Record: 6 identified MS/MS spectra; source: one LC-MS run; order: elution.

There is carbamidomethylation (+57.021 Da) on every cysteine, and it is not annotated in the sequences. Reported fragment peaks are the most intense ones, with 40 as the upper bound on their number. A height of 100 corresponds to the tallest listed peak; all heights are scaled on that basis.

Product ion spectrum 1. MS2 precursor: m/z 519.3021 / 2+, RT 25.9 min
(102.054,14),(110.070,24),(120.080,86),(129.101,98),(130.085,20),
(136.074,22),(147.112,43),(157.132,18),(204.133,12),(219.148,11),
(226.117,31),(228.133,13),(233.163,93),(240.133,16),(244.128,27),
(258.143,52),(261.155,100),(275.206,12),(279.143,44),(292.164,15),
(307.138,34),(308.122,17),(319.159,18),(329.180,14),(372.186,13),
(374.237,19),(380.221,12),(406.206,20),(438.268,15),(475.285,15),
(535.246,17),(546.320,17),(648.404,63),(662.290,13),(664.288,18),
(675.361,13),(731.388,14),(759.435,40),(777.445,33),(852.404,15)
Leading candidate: FIEPLYKK, 98%
Peaks accounted for: 261.155 b2, 129.101 y1-H2O, 233.163 a2, 120.080 imm(F), 648.404 y5, 147.112 y1, 759.435 y6-H2O, 777.445 y6, 136.074 imm(Y), 130.085 y1-NH3, 438.268 y3, 292.164 int YK, 102.054 imm(E), 372.186 b3-H2O, 380.221 y6-H2O^2+, 275.206 y2
Likely co-fragmented peptide: VFHDYFAEAAKEK [z=3] - 475.285 y4, 546.320 y5, 662.290 b5, 675.361 y6

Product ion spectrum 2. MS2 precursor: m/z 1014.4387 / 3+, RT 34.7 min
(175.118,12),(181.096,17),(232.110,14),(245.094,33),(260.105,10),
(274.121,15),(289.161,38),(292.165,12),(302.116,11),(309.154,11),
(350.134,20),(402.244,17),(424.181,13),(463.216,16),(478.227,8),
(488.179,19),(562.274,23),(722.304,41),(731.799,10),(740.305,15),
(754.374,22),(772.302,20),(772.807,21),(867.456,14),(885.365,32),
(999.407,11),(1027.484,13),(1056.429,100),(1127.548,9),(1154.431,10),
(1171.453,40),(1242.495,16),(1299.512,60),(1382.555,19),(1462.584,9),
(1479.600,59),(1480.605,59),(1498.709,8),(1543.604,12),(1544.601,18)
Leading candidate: YKGEYILCVEGSVPM(ox)GADGNYCCIGGR, 99%
Peaks accounted for: 1056.429 y9, 1299.512 y12, 1480.605 y14-CH4SO isotope, 1479.600 y14-CH4SO, 722.304 y6, 1171.453 y10, 289.161 y3, 245.094 int PM(ox), 885.365 y7, 562.274 y5, 754.374 b6, 772.807 y14^2+ isotope, 772.302 y14^2+, 350.134 int GEY, 1382.555 y13-CH4SO, 488.179 int PM(ox)GAD, 1544.601 y14 isotope, 402.244 y4, 463.216 int GEYI, 1242.495 y11, 274.121 int LC, 740.305 y14-CH4SO^2+, 867.456 b7, 232.110 int CV-CO, 1027.484 b8, 1543.604 y14, 292.165 b2, 175.118 y1, 999.407 y8, 302.116 int PM(ox)G, 260.105 int CV, 1154.431 y10-NH3, 478.227 b4, 1498.709 b13

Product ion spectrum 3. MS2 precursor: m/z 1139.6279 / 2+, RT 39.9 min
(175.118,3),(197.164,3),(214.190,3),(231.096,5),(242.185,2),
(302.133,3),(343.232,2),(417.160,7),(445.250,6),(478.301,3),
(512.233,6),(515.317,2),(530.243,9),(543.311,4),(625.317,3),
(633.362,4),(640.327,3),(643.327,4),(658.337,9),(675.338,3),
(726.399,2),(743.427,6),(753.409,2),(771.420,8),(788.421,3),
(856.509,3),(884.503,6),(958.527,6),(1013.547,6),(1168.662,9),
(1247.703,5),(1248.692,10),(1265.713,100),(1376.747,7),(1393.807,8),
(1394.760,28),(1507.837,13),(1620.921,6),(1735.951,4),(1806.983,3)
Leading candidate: KITEADLIEPPIGIITENGVR, 99%
Peaks accounted for: 1265.713 y12, 1394.760 y13, 1507.837 y14, 1248.692 y12-NH3, 1168.662 y11, 658.337 b6, 771.420 b7, 1376.747 y13-H2O, 417.160 int TEAD, 958.527 y9, 1620.921 y15, 445.250 y4, 884.503 b8, 743.427 a7, 1013.547 b9, 1247.703 y12-H2O, 231.096 int TE, 543.311 b5, 1735.951 y16, 633.362 y12^2+, 856.509 a8, 175.118 y1, 788.421 y7, 302.133 int TEA, 675.338 y6, 640.327 b6-H2O, 1806.983 y17, 478.301 int PPIGI, 214.190 a2, 343.232 b3, 753.409 b7-H2O, 242.185 b2, 515.317 a5

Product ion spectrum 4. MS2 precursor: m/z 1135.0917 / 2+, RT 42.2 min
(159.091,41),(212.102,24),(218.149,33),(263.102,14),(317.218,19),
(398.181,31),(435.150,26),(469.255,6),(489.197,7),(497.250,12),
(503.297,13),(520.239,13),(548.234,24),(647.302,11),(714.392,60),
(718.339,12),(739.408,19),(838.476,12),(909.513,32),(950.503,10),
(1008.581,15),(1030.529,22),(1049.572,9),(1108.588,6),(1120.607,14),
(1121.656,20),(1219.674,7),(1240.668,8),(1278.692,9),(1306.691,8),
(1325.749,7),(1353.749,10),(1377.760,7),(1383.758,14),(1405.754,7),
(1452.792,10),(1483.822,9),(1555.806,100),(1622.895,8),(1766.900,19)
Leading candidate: GDFDLVAVGRPLLSDPNWVAK, 99%
Peaks accounted for: 1555.806 b15, 714.392 y6, 159.091 imm(W), 218.149 y2, 909.513 y17-NH3^2+, 398.181 int PNW, 435.150 b4, 212.102 int PN, 548.234 b5, 1030.529 b10, 1766.900 b17, 317.218 y3, 263.102 int DF, 520.239 a5, 503.297 y4, 718.339 b7, 497.250 int PNWV, 647.302 b6, 1353.749 b13, 1452.792 y13, 1622.895 y15, 1240.668 b12, 1325.749 a13, 1377.760 y12-H2O

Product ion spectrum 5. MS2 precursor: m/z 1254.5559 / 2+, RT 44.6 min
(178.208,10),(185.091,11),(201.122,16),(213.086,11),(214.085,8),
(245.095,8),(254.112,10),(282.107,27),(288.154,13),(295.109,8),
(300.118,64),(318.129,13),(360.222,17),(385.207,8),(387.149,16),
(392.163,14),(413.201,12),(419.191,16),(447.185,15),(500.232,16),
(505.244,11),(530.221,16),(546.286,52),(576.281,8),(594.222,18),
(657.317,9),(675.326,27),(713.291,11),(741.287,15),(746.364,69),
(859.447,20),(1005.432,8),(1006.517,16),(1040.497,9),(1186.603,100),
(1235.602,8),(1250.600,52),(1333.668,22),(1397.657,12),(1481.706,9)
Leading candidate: ETSLSPSDFM(ox)FPM(ox)FIAEGENVK, 90%
Peaks accounted for: 1186.603 y11-CH4SO, 746.364 y7, 300.118 b3-H2O, 546.286 y5, 1250.600 y11, 675.326 y6, 1333.668 y12-CH4SO, 859.447 y8, 594.222 int PSDFM(ox), 360.222 y3, 201.122 int SL, 500.232 b5-H2O, 1006.517 y9, 387.149 int SPSD, 741.287 int PSDFM(ox)F, 447.185 int PSDF, 392.163 int M(ox)FP, 288.154 int SLS, 318.129 b3, 413.201 b4-H2O, 1397.657 y12, 213.086 b2-H2O, 505.244 int PM(ox)FI, 185.091 int SP, 657.317 y6-H2O, 245.095 int PM(ox), 385.207 int SLSP, 295.109 int FM(ox), 576.281 int PM(ox)FIA

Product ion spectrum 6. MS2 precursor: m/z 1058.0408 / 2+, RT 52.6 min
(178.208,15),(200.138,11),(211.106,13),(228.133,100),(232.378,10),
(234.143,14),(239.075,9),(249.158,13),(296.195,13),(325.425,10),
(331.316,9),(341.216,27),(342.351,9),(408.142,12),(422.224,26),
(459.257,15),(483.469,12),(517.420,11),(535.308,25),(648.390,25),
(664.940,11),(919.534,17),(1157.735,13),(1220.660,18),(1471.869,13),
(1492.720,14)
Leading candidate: LNIYEDFAETASIILTSSK, 90%
Peaks accounted for: 228.133 b2, 341.216 b3, 422.224 y4, 535.308 y5, 648.390 y6, 1220.660 y12, 919.534 y9, 234.143 y2, 211.106 b2-NH3, 200.138 a2

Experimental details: The biological material was derived from Flavobacterium johnsoniae UW101. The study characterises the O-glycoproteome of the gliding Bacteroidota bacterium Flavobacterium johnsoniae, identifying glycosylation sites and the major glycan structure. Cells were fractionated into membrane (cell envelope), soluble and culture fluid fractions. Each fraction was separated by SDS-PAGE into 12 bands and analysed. Sample details: strain: UW101; material: soluble fraction; extract: SDS-PAGE gel bands, trypsin digest. Protein digestion was performed with trypsin. Acquisition instrument: Orbitrap Fusion Lumos.